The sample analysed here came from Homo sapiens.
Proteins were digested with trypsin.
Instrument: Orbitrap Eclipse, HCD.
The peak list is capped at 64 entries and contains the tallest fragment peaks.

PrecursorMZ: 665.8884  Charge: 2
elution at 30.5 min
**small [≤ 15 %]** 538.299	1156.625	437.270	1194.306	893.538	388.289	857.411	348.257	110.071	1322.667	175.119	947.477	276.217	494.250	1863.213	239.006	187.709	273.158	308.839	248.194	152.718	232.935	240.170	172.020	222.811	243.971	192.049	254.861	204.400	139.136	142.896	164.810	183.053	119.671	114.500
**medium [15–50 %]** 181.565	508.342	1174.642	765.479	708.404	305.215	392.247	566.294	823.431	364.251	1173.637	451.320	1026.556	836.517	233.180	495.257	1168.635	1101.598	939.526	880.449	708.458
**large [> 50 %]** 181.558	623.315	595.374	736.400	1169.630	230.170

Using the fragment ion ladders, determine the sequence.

Precursor neutral mass is 1329.762 Da (m/z 665.8884, charge state 2+).

y ions read from the C-terminal end; the starting point is water plus a proton (19.018):
y1 451.320: +432.302 = K(+304.21)
y2 508.342: +57.022 = G
y3 595.374: +87.032 = S
y4 708.458: +113.084 = L/I
y5 765.479: +57.021 = G
y6 836.517: +71.038 = A
y7 939.526: +103.009 = C
The whole peptide (MH+) lies 391.24 above the last y ion, matching S with the terminal +304.21

From a start of one proton (1.007), the b ions read from the N-terminal end:
b1 392.247: +391.240 = S with the terminal +304.21
b2 495.257: +103.010 = C
b3 566.294: +71.037 = A
b4 623.315: +57.021 = G
b5 736.400: +113.085 = L/I
b6 823.431: +87.031 = S
b7 880.449: +57.018 = G
Mass difference, last b ion to MH+ minus H2O: 432.31 = K(+304.21)

Match = [TMTpro]-SCAGISGK[TMTpro], mass (calc.) = 1329.757 Da. The ladders do not distinguish L from I.

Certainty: 0.99
Interpreted peaks: 451.320 [y(1)], 508.342 [y(2)], 595.374 [y(3)], 708.458 [y(4)], 765.479 [y(5)], 836.517 [y(6)], 939.526 [y(7)], 392.247 [b(1)], 495.257 [b(2)], 566.294 [b(3)], 623.315 [b(4)], 736.400 [b(5)], 823.431 [b(6)], 880.449 [b(7)], 364.251 [a(1)], 538.299 [a(3)], 708.404 [a(5)], 305.215 [whole tag]